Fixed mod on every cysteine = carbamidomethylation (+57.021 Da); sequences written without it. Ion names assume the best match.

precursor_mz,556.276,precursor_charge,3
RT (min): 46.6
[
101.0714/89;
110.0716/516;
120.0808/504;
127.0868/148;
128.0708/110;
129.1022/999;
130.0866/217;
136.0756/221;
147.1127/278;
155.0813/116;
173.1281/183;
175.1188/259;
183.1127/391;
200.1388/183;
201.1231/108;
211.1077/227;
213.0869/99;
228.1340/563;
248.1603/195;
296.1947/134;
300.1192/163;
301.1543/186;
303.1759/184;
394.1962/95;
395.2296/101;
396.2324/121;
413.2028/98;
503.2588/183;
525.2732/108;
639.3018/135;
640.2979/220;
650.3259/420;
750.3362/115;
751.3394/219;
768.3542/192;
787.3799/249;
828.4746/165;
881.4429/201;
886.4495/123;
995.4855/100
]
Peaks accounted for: 175.1188 y1 +R | 303.1759 y2 +Q | 503.2588 y4 +AE | 650.3259 y5 +F | 787.3799 y6 +H | 394.1962 y6(2+) | 886.4495 y7 +V | 213.0869 a2 | 300.1192 internal-PDS | 413.2028 internal-PDSI | 101.0714 imm. Q | 110.0716 imm. H | 120.0808 imm. F
Proposed peptides:
1. [Gln->pyro-Glu]-QEKPDSIVHFAEQR, probability 0.90
PTMs: cyclisation to pyroglutamate on the N-terminus; Theoretical neutral mass: 1665.8111 Da; Matched intensity: 33%; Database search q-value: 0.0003; Protein match: NAD-dependent epimerase/dehydratase domain-containing protein (PTTT1_LOCUS6303, A0A8J9S0J9); Measured neutral mass: 1665.806 Da; Stretches of unproven order: Q1-I7, A11-E12

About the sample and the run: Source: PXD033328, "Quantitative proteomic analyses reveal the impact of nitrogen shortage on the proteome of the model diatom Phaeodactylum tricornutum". Source organism: Phaeodactylum tricornutum. Recorded for this sample: strain: Pt1 CCMP2561; material: cells; time: 7 days. The peptides come from proteins digested with trypsin. Fragmentation: HCD; instrument: Q Exactive HF.